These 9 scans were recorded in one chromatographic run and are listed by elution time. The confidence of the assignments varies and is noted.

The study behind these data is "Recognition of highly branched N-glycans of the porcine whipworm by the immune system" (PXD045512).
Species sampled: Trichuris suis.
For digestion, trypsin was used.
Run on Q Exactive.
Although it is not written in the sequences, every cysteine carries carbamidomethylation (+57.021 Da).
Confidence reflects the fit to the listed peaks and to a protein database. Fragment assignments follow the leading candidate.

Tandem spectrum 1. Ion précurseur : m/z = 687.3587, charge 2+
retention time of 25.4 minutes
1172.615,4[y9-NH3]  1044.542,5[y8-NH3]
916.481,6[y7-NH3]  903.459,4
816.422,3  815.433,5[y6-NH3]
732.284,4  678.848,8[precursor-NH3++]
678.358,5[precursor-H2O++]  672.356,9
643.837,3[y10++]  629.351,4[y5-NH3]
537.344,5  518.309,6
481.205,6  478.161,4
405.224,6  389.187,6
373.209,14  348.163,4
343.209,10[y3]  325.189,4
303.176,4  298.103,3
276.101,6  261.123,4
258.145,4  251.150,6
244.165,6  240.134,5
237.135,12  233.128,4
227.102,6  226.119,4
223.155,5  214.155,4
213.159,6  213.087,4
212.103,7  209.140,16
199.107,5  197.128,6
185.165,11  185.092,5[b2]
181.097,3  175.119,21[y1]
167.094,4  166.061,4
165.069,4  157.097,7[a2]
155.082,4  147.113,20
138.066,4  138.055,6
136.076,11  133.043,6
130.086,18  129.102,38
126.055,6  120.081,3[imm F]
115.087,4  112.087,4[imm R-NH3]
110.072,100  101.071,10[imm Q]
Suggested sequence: SPQQTWFRPAR
Confidence in the match: 0.70
Next best: none close

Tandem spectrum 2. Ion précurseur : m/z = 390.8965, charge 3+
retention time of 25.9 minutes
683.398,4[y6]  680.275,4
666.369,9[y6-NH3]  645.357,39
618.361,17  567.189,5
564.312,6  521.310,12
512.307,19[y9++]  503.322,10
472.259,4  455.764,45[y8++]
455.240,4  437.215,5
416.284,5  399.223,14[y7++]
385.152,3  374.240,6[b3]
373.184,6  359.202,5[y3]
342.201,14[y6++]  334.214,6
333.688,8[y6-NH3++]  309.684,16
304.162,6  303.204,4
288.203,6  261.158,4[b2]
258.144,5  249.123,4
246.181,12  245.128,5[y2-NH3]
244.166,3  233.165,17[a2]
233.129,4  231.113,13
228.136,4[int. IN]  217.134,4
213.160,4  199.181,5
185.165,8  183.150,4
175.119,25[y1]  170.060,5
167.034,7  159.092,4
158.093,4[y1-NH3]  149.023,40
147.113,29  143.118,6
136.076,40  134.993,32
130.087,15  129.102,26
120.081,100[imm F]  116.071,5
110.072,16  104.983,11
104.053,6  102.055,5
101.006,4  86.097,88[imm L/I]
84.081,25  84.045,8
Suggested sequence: FLINPARPSR
Confidence in the match: 0.95
Next best: none close
Modified residues: none; Formula: C53H87N17O13; Precursor error: +0.6 ppm; Share of listed intensity explained: 42%

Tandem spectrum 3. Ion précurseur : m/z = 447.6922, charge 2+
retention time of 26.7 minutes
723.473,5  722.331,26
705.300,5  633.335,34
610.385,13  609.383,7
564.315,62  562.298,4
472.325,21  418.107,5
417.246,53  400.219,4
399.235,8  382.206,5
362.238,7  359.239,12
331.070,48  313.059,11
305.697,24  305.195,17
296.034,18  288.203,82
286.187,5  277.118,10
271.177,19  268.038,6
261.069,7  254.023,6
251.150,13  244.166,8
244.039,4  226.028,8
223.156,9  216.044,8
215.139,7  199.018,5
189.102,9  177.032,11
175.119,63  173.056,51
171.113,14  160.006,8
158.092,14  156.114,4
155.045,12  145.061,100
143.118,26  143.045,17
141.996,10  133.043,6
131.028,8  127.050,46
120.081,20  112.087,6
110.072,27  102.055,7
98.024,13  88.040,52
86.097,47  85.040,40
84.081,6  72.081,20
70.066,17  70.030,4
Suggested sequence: no reliable match

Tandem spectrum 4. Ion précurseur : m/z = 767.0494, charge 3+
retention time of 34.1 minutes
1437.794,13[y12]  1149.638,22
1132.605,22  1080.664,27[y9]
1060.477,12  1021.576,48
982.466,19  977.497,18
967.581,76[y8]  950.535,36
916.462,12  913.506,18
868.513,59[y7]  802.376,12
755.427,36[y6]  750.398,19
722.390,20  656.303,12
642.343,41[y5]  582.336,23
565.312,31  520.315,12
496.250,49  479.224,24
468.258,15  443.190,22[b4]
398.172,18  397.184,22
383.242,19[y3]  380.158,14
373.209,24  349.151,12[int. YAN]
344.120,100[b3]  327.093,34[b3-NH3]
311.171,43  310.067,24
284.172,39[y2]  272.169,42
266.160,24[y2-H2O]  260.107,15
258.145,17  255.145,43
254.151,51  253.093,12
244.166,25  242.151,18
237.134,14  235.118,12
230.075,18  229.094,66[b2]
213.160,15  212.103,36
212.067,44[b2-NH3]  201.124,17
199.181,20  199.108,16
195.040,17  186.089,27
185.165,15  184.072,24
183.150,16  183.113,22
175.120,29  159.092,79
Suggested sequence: NNDVYANANDQIVLLCVVHK
Confidence in the match: 0.90
Next best: none close
Modified residues: only the fixed ones; Formula: C99H159N29O32S; Precursor error: -7.1 ppm; Share of listed intensity explained: 34%

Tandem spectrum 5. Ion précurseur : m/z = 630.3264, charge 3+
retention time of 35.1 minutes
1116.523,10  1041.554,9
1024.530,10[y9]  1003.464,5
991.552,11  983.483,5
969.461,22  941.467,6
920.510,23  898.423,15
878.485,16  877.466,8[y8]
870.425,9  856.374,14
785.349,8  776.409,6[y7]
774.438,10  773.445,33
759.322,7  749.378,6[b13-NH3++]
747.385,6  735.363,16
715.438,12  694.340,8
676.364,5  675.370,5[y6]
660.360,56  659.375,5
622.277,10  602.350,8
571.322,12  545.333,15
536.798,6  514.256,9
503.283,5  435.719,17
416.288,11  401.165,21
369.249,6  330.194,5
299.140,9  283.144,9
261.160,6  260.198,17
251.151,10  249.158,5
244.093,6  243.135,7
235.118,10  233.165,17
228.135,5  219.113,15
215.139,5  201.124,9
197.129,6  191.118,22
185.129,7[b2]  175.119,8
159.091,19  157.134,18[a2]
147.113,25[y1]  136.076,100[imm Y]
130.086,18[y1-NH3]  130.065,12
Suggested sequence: ALQLEYFFTTGKDEVK
Confidence in the match: 0.85
Next best: none close
Modified residues: none; Formula: C88H133N19O27; Precursor error: -2.4 ppm; Share of listed intensity explained: 24%

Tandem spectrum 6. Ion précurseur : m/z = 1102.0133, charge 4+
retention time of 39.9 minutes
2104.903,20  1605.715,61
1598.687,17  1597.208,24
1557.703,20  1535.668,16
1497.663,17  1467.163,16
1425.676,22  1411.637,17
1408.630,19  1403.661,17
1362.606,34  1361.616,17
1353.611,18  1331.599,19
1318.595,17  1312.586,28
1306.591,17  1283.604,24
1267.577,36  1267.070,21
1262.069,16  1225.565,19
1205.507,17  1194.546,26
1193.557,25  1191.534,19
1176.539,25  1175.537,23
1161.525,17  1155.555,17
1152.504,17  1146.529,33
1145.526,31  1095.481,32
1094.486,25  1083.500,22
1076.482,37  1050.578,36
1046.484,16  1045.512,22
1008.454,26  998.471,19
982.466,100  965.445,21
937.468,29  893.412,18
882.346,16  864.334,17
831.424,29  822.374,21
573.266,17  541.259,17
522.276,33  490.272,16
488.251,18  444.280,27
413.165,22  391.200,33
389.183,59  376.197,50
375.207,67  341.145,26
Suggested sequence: unidentified

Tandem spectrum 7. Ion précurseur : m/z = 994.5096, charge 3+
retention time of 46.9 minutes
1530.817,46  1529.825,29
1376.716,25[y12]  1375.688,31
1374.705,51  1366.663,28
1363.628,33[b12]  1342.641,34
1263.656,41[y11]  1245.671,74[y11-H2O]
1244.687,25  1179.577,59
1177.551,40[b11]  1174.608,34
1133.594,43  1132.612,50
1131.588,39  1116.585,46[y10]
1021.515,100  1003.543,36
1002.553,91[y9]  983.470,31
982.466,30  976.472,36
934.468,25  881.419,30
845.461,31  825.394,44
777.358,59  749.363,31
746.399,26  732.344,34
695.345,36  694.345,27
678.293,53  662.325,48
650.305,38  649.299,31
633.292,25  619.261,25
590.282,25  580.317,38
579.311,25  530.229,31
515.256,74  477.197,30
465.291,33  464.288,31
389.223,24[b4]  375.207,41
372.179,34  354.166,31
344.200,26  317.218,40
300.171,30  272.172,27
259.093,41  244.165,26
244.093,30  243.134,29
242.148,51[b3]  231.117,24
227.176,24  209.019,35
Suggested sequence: GLAFIQDPDGYWIEIFNPESLNTITK
Confidence in the match: 0.90
Next best: none close
Modified residues: none; Formula: C139H205N31O42; Precursor error: +7.1 ppm; Share of listed intensity explained: 18%

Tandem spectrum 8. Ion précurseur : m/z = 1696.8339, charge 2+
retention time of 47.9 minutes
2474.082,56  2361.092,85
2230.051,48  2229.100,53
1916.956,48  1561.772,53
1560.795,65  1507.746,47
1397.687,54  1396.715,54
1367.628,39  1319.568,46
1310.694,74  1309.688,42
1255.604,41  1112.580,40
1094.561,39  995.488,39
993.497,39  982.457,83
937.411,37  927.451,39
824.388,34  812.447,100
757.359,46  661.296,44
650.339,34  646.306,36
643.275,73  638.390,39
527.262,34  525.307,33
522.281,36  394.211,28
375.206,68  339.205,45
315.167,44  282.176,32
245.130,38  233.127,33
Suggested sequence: unassigned

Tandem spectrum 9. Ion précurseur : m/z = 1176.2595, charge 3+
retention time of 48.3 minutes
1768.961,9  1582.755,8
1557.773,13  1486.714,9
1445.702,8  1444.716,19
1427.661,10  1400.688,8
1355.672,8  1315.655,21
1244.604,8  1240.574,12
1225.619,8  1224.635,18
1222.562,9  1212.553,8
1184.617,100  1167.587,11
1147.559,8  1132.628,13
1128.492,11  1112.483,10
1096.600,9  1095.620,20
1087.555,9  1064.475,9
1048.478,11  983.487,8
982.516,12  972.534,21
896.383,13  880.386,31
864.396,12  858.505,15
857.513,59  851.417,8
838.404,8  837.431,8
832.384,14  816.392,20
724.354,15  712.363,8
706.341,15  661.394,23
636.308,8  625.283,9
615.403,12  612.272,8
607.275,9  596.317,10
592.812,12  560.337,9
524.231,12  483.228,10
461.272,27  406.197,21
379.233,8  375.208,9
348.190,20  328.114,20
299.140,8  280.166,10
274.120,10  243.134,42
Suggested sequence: no reliable match